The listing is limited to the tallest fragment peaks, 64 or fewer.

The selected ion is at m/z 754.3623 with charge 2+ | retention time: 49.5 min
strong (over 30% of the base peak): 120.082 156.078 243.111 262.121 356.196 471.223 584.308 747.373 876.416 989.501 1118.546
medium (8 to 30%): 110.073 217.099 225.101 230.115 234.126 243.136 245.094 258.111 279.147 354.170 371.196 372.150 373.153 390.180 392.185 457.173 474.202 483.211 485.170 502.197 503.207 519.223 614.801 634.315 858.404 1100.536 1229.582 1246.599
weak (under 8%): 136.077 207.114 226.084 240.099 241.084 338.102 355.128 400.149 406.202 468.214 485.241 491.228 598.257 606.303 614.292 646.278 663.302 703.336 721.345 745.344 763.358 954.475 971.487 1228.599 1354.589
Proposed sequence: FNQELEYLDLSH (confidence 0.99)
Monoisotopic mass: 1506.6991 Da | Mass error: +7.3 ppm | Backbone bonds with an ion: 10 of 11 | Organism: Homo sapiens | Observed mass: 1506.710 Da | Stretches of unproven order: F1-N2
Annotation: 120.082 is imm(F), 243.111 is y2, 747.373 is y6, 156.078 is y1, 989.501 is y8, 876.416 is y7, 262.121 is b2, 471.223 is y4, 584.308 is y5, 356.196 is y3, 1118.546 is y9, 390.180 is b3, 614.801 is y10-H2O²⁺, 258.111 is internal QE, 245.094 is b2-NH3, 519.223 is b4, 373.153 is b3-NH3, 502.197 is b4-NH3, 858.404 is y7-H2O, 1229.582 is y10-NH3, 110.073 is imm(H), 225.101 is y2-H2O, 243.136 is internal EL, 392.185 is internal YLD, 371.196 is internal QEL, 1246.599 is y10, 234.126 is a2, 1100.536 is y9-H2O, 230.115 is internal QE-CO, 406.202 is internal LEY, 136.077 is imm(Y), 240.099 is internal QE-H2O, 1228.599 is y10-H2O, 485.241 is internal NQEL, 491.228 is a4, 971.487 is y8-H2O, 614.292 is b5-H2O

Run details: Sample from Homo sapiens. Fragmentation was done with HCD.